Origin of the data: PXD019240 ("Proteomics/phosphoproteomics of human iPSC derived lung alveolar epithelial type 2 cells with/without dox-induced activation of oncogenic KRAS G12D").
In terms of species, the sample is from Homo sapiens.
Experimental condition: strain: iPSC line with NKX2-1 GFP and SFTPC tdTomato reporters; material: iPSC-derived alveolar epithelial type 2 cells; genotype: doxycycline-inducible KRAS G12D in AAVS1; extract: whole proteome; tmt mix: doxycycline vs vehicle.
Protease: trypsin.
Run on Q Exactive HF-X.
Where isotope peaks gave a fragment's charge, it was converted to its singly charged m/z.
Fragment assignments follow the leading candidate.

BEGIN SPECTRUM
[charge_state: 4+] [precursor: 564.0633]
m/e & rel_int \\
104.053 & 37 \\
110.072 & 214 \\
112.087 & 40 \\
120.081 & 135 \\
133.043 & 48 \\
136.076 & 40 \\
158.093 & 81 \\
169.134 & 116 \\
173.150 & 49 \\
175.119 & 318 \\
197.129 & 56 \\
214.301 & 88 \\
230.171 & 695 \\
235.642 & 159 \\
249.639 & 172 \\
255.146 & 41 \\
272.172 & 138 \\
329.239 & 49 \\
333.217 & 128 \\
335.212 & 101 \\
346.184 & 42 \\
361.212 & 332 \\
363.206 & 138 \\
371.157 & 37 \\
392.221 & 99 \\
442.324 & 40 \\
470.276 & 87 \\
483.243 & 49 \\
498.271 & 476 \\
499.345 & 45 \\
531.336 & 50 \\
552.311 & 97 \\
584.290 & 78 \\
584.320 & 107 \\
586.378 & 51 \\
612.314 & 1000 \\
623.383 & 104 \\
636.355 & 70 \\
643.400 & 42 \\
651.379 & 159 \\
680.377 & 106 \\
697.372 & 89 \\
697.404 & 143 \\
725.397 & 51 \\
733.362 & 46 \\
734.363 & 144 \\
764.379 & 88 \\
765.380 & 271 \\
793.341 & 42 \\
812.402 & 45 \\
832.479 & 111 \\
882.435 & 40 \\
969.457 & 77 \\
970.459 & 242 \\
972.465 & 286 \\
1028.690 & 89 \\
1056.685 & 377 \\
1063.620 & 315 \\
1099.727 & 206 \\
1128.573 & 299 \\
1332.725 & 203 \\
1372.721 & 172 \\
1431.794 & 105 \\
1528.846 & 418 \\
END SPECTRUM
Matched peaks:
612.314,b_3
230.171,intact tag
498.271,b_2
1528.846,y_11
361.212,b_1
175.119,y_1
110.072,imm. H
1332.725,y_9
249.639,b_2++
697.404,a_4
363.206,b_4++
333.217,a_1
169.134,int. PV-CO
832.479,int. PVYK[TMT6plex]D
584.320,a_3
1431.794,y_10
697.372,y_6
470.276,a_2
158.093,y_1-NH3
584.290,y_5
636.355,int. YK[TMT6plex]D
197.129,int. PV
586.378,int. K[TMT6plex]DI
725.397,b_4
483.243,y_4
812.402,y_7
346.184,y_3
136.076,imm. Y
112.087,imm. R-NH3
104.053,imm. M
Interpretation: [TMT6plex]-MHNIPVYK[TMT6plex]DITHGNR
Est. probability: 99%
Modifications: a TMT 6/10/11-plex tag on the N-terminus and a TMT 6/10/11-plex tag on K8; Formula: C94[13C]8H163N27[15N]2O26S; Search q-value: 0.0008; From protein: Large ribosomal subunit protein mL49 (MRPL49, Q13405)